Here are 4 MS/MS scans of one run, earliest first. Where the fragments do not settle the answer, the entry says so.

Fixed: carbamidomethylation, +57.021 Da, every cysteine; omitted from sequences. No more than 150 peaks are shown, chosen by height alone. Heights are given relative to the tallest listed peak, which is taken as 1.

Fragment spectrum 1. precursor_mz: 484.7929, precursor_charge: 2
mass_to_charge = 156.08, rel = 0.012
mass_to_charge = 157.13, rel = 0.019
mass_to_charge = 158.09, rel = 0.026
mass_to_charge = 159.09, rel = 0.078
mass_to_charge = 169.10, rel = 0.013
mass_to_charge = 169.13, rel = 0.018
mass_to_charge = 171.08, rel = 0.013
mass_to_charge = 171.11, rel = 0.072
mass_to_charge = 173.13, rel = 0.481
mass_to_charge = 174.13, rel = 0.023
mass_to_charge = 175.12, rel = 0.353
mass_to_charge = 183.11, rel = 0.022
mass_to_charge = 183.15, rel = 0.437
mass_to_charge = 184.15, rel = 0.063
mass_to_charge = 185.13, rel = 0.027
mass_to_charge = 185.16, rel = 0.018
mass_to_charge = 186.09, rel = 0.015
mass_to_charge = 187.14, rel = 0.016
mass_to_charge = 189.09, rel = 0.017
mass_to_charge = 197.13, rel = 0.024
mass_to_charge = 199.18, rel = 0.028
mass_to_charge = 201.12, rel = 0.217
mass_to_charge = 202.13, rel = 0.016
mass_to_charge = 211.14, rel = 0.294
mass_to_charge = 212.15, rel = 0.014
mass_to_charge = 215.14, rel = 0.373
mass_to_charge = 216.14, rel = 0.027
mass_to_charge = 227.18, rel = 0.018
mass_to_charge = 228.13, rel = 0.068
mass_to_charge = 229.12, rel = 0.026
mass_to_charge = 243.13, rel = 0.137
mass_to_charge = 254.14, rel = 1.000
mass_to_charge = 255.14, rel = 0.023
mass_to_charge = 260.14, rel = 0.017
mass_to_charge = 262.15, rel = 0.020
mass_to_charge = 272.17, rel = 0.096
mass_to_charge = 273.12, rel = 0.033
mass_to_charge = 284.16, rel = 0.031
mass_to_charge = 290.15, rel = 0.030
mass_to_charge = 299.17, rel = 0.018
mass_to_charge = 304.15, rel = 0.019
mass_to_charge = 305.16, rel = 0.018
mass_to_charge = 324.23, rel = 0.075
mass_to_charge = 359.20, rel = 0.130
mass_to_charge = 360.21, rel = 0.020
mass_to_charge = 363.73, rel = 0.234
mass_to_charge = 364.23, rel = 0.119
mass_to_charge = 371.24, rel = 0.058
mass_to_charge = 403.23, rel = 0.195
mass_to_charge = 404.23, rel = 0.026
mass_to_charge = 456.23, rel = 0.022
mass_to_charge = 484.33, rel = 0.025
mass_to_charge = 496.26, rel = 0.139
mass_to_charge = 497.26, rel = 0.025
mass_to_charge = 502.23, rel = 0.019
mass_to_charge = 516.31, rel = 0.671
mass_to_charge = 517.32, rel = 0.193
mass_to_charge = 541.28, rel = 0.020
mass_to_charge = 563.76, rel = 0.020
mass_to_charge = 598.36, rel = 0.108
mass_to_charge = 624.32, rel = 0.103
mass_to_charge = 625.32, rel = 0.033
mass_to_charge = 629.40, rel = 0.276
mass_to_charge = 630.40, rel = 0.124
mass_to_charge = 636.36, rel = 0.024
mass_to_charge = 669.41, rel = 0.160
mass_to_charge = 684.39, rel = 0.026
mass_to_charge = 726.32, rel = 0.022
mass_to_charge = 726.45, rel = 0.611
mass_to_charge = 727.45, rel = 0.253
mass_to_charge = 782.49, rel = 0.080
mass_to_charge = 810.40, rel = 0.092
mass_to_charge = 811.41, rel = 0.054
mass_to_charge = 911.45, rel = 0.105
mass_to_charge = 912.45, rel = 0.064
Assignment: LEPIILDR
ID confidence: high
Chemical formula: C44H77N11O13
Error: +1.0 ppm
Matched intensity: 55%
Protein: Elongation factor P (efp, Q9HZZ2)
Peak identities: y1 175.12, y2 290.15, y3 403.23, y4 516.31, y5 629.40, y6 726.45, y6++ 363.73, b2 243.13, y1-NH3 158.09, y2-NH3 273.12, a2 215.14, int(PI-CO) 183.15, int(II-CO) 199.18, int(PI) 211.14, int(II) 227.18, int(LD) 229.12, int(PII) 324.23, int(PI-CO) M+1 184.15, int(PI) M+1 212.15, a2 M+1 216.14, y6++ M+1 364.23, y3 M+1 404.23, y4 M+1 517.32, y5 M+1 630.40, y6 M+1 727.45
Another precursor seems to contribute: SLAVGLTWQHPSR/3 at m/z 484.60, with b2 201.12, y2 262.15, y3 359.20, y4 496.26, y5 624.32, y6 810.40, y7 911.45

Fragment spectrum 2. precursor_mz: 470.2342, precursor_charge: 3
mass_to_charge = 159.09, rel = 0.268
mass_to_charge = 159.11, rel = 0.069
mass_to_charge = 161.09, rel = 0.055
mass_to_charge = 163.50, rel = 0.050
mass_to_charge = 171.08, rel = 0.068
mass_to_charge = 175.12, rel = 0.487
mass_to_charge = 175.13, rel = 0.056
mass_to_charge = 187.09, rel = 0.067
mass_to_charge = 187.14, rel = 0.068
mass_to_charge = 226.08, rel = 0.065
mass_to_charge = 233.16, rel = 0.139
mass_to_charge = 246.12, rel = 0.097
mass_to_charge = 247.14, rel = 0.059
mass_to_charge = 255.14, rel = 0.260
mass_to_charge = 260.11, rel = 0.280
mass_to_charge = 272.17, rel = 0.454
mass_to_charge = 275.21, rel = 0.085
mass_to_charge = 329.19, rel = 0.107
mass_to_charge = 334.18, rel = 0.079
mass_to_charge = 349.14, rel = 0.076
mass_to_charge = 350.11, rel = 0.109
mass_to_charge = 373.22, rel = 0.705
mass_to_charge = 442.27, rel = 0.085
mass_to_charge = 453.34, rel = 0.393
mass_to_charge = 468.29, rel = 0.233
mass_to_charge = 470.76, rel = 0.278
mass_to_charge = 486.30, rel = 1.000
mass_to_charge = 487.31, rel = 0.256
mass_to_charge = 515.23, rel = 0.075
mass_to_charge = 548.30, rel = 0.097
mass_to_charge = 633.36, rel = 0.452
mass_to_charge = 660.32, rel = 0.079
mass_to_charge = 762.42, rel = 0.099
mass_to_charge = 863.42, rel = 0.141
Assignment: MQSSVNEFLTPR
ID confidence: high
Chemical formula: C60H97N17O20S
Error: -0.6 ppm
Matched intensity: 62%
Protein: DNA-directed RNA polymerase subunit alpha (rpoA, O52760)
Peak identities: y1 175.12, y2 272.17, y3 373.22, y4 486.30, y5 633.36, y6 762.42, b2 260.11, y2-NH3 255.14, y4-H2O 468.29, b5-H2O 515.23, y4 M+1 487.31

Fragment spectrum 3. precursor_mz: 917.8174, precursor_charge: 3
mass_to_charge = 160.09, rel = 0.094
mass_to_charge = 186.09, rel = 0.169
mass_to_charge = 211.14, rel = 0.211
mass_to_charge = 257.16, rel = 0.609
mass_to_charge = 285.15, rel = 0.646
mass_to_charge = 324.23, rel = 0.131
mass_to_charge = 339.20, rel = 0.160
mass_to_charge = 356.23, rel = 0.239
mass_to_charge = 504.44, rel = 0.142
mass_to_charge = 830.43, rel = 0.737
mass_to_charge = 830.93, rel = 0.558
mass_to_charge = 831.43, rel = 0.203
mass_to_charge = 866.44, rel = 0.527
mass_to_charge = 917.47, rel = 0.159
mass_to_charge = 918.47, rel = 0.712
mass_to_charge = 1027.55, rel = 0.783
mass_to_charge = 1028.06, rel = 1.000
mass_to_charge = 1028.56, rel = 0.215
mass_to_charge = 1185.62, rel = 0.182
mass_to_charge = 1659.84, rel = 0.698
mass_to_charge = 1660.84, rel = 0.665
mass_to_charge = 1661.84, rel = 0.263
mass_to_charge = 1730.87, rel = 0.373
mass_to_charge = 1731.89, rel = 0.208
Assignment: GAGVVGEQPLIAPGAQHTYTSGTVLATR
ID confidence: low
Peak identities: y16 1659.84, y16++ 830.43, y17 1730.87, y20++ 1027.55, b3 186.09, b4 285.15, a4 257.16, int(PL) 211.14, int(PLI) 324.23, int(QPL) 339.20, y16++ M+1 830.93, y16++ M+2 831.43, y20++ M+1 1028.06, y20++ M+2 1028.56, y16 M+1 1660.84, y16 M+2 1661.84, y17 M+1 1731.89

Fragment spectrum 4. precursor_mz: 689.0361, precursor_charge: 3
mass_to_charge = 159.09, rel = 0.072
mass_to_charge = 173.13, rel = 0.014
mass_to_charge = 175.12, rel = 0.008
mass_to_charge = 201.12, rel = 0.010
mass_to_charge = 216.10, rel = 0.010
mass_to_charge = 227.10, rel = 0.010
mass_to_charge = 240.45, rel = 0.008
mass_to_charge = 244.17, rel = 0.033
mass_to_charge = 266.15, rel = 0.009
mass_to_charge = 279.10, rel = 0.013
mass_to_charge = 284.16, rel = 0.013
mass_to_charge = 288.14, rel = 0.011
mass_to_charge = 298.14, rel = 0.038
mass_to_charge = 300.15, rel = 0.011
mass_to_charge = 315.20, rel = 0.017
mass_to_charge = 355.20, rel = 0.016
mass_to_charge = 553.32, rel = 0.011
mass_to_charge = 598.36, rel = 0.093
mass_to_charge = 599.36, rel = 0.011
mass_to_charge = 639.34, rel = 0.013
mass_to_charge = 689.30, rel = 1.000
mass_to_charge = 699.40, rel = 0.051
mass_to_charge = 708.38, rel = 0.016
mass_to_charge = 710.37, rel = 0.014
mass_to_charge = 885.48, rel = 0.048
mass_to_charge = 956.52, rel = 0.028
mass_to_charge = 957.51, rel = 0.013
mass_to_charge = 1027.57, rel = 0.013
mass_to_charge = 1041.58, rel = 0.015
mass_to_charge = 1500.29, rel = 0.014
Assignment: GASPEALLDALAAWTPSVAPK
ID confidence: fairly high
Chemical formula: C94H149N23O29
Error: -1.3 ppm
Matched intensity: 30%
Protein: Cytokinin riboside 5'-monophosphate phosphoribohydrolase (PA4923, P48636)
Peak identities: y2 244.17, y3 315.20, y6 598.36, y7 699.40, y8 885.48, y9 956.52, y10 1027.57, b3 216.10, int(PE) 227.10, int(PSV) 284.16, int(WT) 288.14, int(PEA) 298.14, int(LDA) 300.15, int(PSVA) 355.20, int(PEALLD) 639.34, imm. W 159.09, y6 M+1 599.36

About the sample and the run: Source species: Pseudomonas aeruginosa PAO1. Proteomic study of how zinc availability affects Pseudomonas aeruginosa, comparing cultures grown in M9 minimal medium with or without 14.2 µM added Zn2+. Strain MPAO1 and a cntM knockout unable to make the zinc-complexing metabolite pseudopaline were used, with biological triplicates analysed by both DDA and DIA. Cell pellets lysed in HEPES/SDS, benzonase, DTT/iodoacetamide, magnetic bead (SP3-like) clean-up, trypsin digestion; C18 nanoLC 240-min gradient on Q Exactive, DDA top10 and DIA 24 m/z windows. Sample conditions: material: cells; medium: M9 minimal medium; time: 16 h (mid-log phase). Peptides were produced with trypsin as the protease. The instrument was Q Exactive.